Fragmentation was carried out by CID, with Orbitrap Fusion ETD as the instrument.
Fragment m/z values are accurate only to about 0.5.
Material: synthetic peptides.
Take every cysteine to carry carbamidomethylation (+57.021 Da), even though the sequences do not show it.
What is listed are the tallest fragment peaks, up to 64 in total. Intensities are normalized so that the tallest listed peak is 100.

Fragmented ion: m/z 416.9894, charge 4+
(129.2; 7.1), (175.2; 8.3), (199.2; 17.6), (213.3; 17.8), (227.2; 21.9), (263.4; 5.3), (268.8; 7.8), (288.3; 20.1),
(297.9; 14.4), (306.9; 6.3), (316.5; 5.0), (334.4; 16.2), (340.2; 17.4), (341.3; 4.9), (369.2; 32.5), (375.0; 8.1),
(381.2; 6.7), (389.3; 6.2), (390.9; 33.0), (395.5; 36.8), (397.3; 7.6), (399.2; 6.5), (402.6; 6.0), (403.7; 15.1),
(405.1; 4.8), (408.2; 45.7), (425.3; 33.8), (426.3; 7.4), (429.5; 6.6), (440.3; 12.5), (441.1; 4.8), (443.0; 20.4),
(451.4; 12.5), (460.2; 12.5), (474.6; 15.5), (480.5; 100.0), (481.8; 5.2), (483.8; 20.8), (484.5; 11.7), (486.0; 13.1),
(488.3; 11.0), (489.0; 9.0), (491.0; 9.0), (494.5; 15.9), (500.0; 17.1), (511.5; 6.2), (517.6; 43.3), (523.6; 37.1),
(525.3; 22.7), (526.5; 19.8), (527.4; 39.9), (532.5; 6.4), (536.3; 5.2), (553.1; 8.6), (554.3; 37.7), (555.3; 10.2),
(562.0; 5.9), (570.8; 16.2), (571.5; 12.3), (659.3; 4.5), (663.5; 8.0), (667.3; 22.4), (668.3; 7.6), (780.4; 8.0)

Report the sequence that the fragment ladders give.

Neutral precursor mass: 1663.928 Da, from m/z 416.9894 at charge 4+.

y ladder from the C-terminus, baseline water + proton = 19.018:
y1 175.2: +156.2 = R
y2 288.3: +113.1 = L/I
y3 425.3: +137.0 = H
y4 554.3: +129.0 = E
y5 667.3: +113.0 = L/I
y6 780.4: +113.1 = L/I
From: last y ion; to: whole peptide (MH+); difference: 884.5 = a gap, not read here

b ladder as read from the N-terminus, with a proton (1.007) as the base:
b2 227.2: +226.2 = a gap that fits E + P, or L/I + L/I (order open)
b3 340.2: +113.0 = L/I
b4 397.3: +57.1 = G
b5 525.3: +128.0 = K/Q

The complement of y 780.4 lies 360.2 from b 525.3: a gap, not read here

Combined: [gap 226.2]LG(K/Q)[gap 360.2]LLEHLR. These steps give only the mass of each gap. I and L are not distinguished.

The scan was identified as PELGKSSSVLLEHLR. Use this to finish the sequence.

226.2 Da is PE, whose residues add up to 226.095.
360.2 Da is SSSV, whose residues add up to 360.164.
Calculated mass 1663.926 Da; observed 1663.928 Da.

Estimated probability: 99%
Fragment matches:
175.2: y1
199.2: a2 or b4++
213.3: y3++
227.2: b2
263.4: b5++
288.3: y2
334.4: y5++
340.2: b3
390.9: y6++
397.3: b4
425.3: y3
426.3: y3 isotope
440.3: y7++
460.2: b13+++
480.5: y13+++
483.8: y8++
491.0: b10-H2O++
500.0: b10++
523.6: y14+++
525.3: b5
527.4: y9++
536.3: y4-H2O
554.3: y4
555.3: y4 isotope
570.8: y10++
663.5: y12++
667.3: y5
668.3: y5 isotope
780.4: y6